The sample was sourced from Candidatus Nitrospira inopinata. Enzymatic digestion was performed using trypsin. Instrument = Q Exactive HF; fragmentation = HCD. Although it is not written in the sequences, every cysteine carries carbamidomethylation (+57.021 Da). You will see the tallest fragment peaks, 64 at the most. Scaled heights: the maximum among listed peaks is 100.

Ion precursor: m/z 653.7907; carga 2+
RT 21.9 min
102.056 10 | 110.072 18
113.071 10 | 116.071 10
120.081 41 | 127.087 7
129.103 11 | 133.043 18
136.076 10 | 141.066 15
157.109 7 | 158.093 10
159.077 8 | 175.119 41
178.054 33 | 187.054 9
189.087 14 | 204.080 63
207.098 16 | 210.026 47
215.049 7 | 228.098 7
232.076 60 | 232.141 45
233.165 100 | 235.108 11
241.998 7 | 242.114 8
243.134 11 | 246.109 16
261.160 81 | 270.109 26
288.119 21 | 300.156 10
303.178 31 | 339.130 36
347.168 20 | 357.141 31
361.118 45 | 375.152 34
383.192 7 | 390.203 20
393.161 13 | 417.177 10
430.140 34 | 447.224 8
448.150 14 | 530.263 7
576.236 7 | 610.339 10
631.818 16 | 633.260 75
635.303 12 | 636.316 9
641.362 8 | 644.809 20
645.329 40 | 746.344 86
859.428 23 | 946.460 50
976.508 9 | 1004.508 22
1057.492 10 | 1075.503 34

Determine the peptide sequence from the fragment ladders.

The precursor's neutral mass is 1305.567 Da, given m/z 653.7907 and charge 2+.

y ions: C-terminus first, starting mass water plus a proton (19.018):
y1 175.119: +156.101 = R
y2 232.141: +57.022 = G
y3 347.168: +115.027 = D
y5 576.236: +229.068 = tentatively D + N, order unknown
y6 633.260: +57.024 = G
y7 746.344: +113.084 = L/I
y8 859.428: +113.084 = L/I
y9 946.460: +87.032 = S
y10 1075.503: +129.043 = E
Intact peptide (MH+) less the final y ion: 231.07 = tentatively A + C(+57.02), order unknown

b ladder as read from the N-terminus, with a proton (1.007) as the base:
b2 232.076: +231.069 = tentatively A + C(+57.02), order unknown
b3 361.118: +129.042 = E
b4 448.150: +87.032 = S

What the steps support is [231.069 Da]ESLLG[229.068 Da]DGR; they leave the rest open. Any L could be I.

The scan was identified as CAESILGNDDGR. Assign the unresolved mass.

231.069 Da is C(+57.02)A, whose residues add up to 231.068.
229.068 Da is ND, whose residues add up to 229.070.
Its calculated mass is 1305.562 Da, and the precursor gives 1305.567.

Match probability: 0.99
Marked peaks: {"175.119": "y1", "232.141": "y2", "347.168": "y3", "576.236": "y5", "633.260": "y6", "746.344": "y7", "859.428": "y8", "946.460": "y9", "1075.503": "y10", "232.076": "b2", "361.118": "b3", "448.150": "b4", "157.109": "y1-18", "158.093": "y1-17", "1057.492": "y10-18", "430.140": "b4-18", "133.043": "a1", "204.080": "a2", "270.109": "int AES-18", "288.119": "int AES", "102.056": "immonium E"}